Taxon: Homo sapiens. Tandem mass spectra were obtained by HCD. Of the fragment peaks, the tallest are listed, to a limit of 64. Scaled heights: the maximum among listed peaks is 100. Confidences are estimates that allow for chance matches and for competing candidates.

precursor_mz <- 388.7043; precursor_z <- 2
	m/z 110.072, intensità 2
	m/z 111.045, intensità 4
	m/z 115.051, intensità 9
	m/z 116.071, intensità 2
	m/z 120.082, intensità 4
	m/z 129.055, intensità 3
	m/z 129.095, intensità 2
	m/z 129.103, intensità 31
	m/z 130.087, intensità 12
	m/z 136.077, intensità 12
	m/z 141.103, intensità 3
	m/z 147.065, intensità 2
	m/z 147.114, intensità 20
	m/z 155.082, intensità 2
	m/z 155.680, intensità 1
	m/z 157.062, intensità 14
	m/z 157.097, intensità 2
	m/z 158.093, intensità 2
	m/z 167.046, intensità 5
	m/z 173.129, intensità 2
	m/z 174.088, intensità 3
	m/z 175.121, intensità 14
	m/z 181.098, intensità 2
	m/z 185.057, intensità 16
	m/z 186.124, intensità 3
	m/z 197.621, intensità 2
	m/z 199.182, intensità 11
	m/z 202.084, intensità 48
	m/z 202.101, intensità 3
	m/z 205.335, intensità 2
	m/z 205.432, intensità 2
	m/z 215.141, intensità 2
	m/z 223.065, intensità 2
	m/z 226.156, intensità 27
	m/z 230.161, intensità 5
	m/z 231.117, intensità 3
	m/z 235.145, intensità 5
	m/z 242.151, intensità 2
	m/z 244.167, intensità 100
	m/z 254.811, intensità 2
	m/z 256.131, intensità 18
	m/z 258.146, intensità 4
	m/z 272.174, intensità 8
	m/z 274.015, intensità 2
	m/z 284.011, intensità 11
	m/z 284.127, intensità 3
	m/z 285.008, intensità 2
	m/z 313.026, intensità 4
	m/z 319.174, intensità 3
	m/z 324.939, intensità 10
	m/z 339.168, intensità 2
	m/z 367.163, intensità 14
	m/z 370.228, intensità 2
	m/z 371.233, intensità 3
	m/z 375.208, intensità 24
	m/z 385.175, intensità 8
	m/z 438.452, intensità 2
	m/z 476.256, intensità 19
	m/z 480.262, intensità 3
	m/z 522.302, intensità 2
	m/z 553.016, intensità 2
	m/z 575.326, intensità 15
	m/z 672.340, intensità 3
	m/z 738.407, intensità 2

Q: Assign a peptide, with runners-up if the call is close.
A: SNVTMPK - 0.99

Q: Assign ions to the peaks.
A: 244.167 (y2) | 202.084 (b2) | 129.103 (y1-H2O) | 226.156 (y2-H2O) | 375.208 (y3) | 147.114 (y1) | 476.256 (y4) | 185.057 (b2-NH3) | 575.326 (y5) | 130.087 (y1-NH3) | 385.175 (b4-NH3) | 284.127 (b3-NH3) | 672.340 (y6-NH3) | 174.088 (a2)

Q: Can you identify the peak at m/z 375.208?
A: The signal at m/z 375.208 corresponds to y3, namely the last 3 residues (MPK), charge 1+.

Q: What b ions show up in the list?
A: b2.

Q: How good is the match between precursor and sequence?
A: Against the calculated m/z of 388.7022, the error is +5.4 ppm.